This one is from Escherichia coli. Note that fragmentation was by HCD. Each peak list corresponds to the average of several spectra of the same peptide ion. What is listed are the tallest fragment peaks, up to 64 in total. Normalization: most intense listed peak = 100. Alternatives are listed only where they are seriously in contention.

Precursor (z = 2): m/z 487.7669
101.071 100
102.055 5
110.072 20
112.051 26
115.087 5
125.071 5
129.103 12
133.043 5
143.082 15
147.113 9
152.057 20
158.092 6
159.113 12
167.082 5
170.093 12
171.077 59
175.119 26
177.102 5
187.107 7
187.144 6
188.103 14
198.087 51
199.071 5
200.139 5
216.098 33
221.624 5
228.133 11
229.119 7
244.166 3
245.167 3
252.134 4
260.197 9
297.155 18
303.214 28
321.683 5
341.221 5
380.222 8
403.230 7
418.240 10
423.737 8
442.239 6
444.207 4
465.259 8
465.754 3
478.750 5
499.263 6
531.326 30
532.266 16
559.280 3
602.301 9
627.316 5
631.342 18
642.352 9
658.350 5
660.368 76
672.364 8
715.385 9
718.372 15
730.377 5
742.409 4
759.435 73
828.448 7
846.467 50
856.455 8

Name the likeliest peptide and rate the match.
[Carbamidomethyl]-ASVEIDRK
Posterior probability: 0.99

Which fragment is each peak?
101.071 [a1] | 102.055 [imm E] | 129.103 [y1-18] | 147.113 [y1] | 159.113 [int(SV-28)] | 187.107 [int(SV)] | 188.103 [a2] | 198.087 [b2-18] | 216.098 [b2] | 229.119 [int(VE)] | 297.155 [b3-18] | 303.214 [y2] | 321.683 [y5-18^2] | 380.222 [y6^2] | 418.240 [y3] | 423.737 [y7^2] | 444.207 [b4] | 531.326 [y4] | 642.352 [y5-18] | 660.368 [y5] | 742.409 [y6-17] | 759.435 [y6] | 846.467 [y7]